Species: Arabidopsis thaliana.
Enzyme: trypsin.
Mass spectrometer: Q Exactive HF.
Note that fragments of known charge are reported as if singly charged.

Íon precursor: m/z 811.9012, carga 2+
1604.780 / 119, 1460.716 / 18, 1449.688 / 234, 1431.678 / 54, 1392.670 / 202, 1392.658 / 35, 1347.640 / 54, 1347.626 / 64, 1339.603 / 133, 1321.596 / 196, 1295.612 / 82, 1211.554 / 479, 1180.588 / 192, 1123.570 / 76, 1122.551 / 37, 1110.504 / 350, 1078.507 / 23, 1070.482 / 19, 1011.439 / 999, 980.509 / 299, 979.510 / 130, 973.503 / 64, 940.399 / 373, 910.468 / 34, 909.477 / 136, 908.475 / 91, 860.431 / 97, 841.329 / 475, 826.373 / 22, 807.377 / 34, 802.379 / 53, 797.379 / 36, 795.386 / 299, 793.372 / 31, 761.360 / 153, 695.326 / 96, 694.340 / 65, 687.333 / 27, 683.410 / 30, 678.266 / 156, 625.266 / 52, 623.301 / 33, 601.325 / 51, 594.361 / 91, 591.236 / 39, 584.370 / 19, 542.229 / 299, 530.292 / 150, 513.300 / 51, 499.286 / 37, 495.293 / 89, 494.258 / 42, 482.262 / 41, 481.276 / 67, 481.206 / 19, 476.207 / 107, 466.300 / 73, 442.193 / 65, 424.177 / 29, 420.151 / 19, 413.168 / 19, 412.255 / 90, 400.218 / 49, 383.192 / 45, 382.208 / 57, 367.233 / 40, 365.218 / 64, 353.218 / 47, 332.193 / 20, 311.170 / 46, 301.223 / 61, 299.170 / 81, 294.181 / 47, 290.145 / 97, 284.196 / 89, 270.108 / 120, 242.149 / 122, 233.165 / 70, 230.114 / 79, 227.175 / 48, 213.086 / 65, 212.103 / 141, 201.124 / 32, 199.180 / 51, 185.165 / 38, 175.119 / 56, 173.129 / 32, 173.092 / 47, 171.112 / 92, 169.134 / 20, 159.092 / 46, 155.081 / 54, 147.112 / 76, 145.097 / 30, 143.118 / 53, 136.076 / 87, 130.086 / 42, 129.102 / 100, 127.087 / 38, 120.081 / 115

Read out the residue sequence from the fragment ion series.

Precursor m/z = 811.9012, charge = 2+, neutral mass = 1621.788 Da.

y ladder, read from the C-terminal end, beginning with water plus a proton (19.018):
y2 290.145: +271.127 = maybe D + R; order not shown
y ion 476.207: +186.062 = maybe W, or A + D, or E + G; order not shown
y ion 591.236: +115.029 = D
y ion 678.266: +87.030 = S
y ion 841.329: +163.063 = Y
y ion 940.399: +99.070 = V
y ion 1011.439: +71.040 = A
y ion 1110.504: +99.065 = V
y ion 1211.554: +101.050 = T
y ion 1339.603: +128.049 = Q
Delta (MH+ - last y): 283.19 = an unresolved gap

b series (read from the N-terminus; start 1.007, a proton):
b2 171.112: +170.105 = maybe A + V, or G + L/I; order not shown
b3 284.196: +113.084 = L/I
b4 412.255: +128.059 = Q
b5 513.300: +101.045 = T
b7 683.410: +170.110 = maybe A + V, or G + L/I; order not shown

What the steps support is <gap 170.105>LQTVAVYSD<gap 186.062><gap 271.127>; they leave the rest open. L = Leu or Ile.

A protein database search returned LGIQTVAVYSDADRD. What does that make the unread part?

170.105 Da is LG, whose residues add up to 170.106.
186.062 Da is AD, whose residues add up to 186.064.
271.127 Da is RD, whose residues add up to 271.128.
Whole peptide: calculated 1621.795 Da, measured 1621.788.

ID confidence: 0.99
Ions assigned: 1011.439 = y9+, 1211.554 = y11+, 841.329 = y7+, 940.399 = y8+, 1110.504 = y10+, 1321.596 = y12-H2O+, 678.266 = y6+, 212.103 = QT-H2O internal, 1339.603 = y12+, 242.149 = IQ internal, 476.207 = y4+, 290.145 = y2+, 171.112 = b2+, 594.361 = b6-H2O+, 412.255 = b4+, 495.293 = b5-H2O+, 284.196 = b3+, 136.076 = Y immonium, 299.170 = GIQ internal, 230.114 = QT internal, 143.118 = a2+, 513.300 = b5+, 400.218 = GIQT internal, 591.236 = y5+, 173.129 = TV-CO internal, 201.124 = TV internal, 683.410 = b7+